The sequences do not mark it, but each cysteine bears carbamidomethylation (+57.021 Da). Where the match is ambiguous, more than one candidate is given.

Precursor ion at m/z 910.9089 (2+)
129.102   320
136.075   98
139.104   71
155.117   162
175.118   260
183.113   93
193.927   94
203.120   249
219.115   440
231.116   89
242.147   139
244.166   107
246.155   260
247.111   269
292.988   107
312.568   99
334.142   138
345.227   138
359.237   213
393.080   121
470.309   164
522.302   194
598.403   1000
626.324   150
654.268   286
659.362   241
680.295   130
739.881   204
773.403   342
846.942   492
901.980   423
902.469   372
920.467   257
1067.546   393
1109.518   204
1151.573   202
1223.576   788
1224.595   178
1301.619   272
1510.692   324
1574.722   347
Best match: M[+15.9949]VSGESM[+15.9949]FFNHYIAR
Est. probability: 99%
Chemical formula: C80H117N21O24S2
Theoretical neutral mass: 1819.8022 Da
Precursor error: +0.6 ppm
Intensity explained: 37%
Cleavages seen: 11 of 14
Protein: TIGR00266 family protein (HMP0721_0208, E6MDX5)
Residues: 53-67
Species: Pseudoramibacter alactolyticus
Peak annotations:
129.102   320 [unassigned]
136.075   98 [Y immonium]
139.104   71 [unassigned]
155.117   162 [unassigned]
175.118   260 [y_1]
183.113   93 [b_2-CH4SO]
193.927   94 [unassigned]
203.120   249 [unassigned]
219.115   440 [a_2]
231.116   89 [unassigned]
242.147   139 [unassigned]
244.166   107 [unassigned]
246.155   260 [y_2]
247.111   269 [b_2]
292.988   107 [unassigned]
312.568   99 [unassigned]
334.142   138 [b_3]
345.227   138 [unassigned]
359.237   213 [y_3]
393.080   121 [unassigned]
470.309   164 [unassigned]
522.302   194 [y_4]
598.403   1000 [unassigned]
626.324   150 [unassigned]
654.268   286 [unassigned]
659.362   241 [y_5]
680.295   130 [unassigned]
739.881   204 [unassigned]
773.403   342 [y_6]
846.942   492 [unassigned]
901.980   423 [unassigned]
902.469   372 [unassigned]
920.467   257 [y_7]
1067.546   393 [y_8]
1109.518   204 [unassigned]
1151.573   202 [unassigned]
1223.576   788 [unassigned]
1224.595   178 [unassigned]
1301.619   272 [y_10]
1510.692   324 [unassigned]
1574.722   347 [y_13]

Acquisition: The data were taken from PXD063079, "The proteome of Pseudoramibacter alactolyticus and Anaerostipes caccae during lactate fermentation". Species listed for the study: Anaerostipes caccae and Pseudoramibacter alactolyticus. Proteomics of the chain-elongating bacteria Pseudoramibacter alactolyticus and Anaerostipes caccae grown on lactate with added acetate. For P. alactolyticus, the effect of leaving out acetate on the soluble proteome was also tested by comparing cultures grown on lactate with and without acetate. Proteolysis: trypsin. MS/MS on Q Exactive, fragmentation by HCD.